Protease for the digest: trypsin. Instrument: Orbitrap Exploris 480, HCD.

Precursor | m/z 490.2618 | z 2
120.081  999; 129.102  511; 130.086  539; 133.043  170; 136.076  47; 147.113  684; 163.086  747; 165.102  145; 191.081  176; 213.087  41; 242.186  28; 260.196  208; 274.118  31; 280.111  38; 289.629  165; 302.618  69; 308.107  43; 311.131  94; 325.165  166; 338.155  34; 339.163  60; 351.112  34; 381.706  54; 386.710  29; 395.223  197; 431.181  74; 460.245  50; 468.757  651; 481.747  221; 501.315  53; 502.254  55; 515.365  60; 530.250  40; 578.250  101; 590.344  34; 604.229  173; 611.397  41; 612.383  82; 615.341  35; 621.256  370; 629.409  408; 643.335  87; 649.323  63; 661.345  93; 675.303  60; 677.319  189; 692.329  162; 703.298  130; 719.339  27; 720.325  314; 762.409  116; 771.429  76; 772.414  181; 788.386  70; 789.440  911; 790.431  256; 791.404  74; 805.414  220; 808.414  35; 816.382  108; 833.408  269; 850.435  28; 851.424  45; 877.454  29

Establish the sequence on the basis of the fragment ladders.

From precursor m/z 490.2618 and charge 2+, the neutral mass comes to 978.509 Da.

y series, reading in from the C-terminus, initial value water plus a proton (19.018):
y1 147.113: +128.095 = K
y2 260.196: +113.083 = L/I
y4 515.365: +255.169 = a mass that would fit R + V
y5 629.409: +114.044 = N
y6 789.440: +160.031 = C(+57.02)
From the end of the y ladder to the whole peptide (MH+): 190.08 = F with the terminal +43.01

For the b series, read from the N-terminus and start from a proton (1.007):
b1 191.081: +190.074 = F with the terminal +43.01
b2 351.112: +160.031 = C(+57.02)
b4 621.256: +270.144 = a mass that would fit N + R
b5 720.325: +99.069 = V
b6 833.408: +113.083 = L/I
From the last b ion to the whole peptide (MH+, less water): 128.10 = K

Between the cleavages of b 621.256 and y 515.365, by the precursor mass: 156.10 = R

Peptide match [Carbamyl]-FC[Carbamidomethyl]NRVLK; calc. mass 978.507 Da. Note that the steps do not separate L from I.

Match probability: 90%
Explained peaks: F immonium (120.08), y1-H2O+ (129.10), y1-NH3+ (130.09), C(cam) immonium (133.04), y1+ (147.11), a1+ (163.09), b1+ (191.08), y2-H2O+ (242.19), y2+ (260.20), b4-NH3++ (302.62), b4++ (311.13), b2+ (351.11), y6-NH3++ (386.71), y6++ (395.22), internal-C[Carbamidomethyl]NR (431.18), prec-NH3++ (481.75), y4+ (515.37), internal-C[Carbamidomethyl]NRV (530.25), b4-NH3+ (604.23), y5-NH3+ (612.38), b4+ (621.26), y5+ (629.41), a5+ (692.33), b5-NH3+ (703.30), b5+ (720.33), y6-NH3+ (772.41), y6+ (789.44), a6+ (805.41), b6-NH3+ (816.38), b6+ (833.41)